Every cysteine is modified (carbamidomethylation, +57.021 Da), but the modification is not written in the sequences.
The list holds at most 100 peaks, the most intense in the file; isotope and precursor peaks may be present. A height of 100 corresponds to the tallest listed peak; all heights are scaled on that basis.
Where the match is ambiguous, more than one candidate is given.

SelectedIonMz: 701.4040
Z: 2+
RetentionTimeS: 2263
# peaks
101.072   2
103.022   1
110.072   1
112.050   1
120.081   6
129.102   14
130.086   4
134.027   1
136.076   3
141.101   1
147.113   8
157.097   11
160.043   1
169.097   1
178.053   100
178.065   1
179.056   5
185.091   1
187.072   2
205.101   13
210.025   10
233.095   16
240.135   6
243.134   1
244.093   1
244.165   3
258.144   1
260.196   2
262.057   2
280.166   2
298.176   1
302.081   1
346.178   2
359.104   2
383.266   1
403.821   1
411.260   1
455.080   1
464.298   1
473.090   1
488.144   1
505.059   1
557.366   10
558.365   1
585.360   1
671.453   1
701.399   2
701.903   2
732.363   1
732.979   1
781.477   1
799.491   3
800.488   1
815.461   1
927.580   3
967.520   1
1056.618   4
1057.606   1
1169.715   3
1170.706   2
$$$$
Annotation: 129.10 y1-H2O, 130.09 y1-NH3, 147.11 y1, 205.10 a2, 233.10 b2, 260.20 y2, 280.17 int. LPS-H2O, 298.18 int. LPS, 346.18 b3, 411.26 int. LPSL, 464.30 y8 2+, 557.37 y5, 558.37 y5 isotope, 585.36 y10 2+, 701.40 precursor 2+, 701.90 precursor 2+ isotope, 732.36 b6, 781.48 y7-H2O, 799.49 y7, 800.49 y7 isotope, 927.58 y8, 1056.62 y9, 1169.72 y10
Sequences that fit:
  TMIEKELPSLLK 0.99
PTMs: none
Formula: C63H112N14O19S
Mass error: -1.0 ppm
Cleavages seen: 8 of 11
From protein: Protein S100-P (LOC106608552, A0A1S3SCC1)
Residues: 35-46
Taxon: Salmo salar
Measured neutral mass: 1400.793 Da
Residues whose order the peaks leave open: T1-M2, P8-L10

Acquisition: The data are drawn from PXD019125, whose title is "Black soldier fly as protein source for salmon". Organism of origin: Salmo salar. Skin mucus soluble protein (20 µg in PBS, pH 8 with ammonium bicarbonate) digested with trypsin overnight; nanoLC (Ultimate 3000) coupled to Q Exactive LC-MS/MS; MaxQuant label-free (MaxLFQ) quantification against salmon proteome. Sample details: material: skin mucus; time: 7 weeks of feeding. Digestion: trypsin. Setup: Q Exactive, HCD.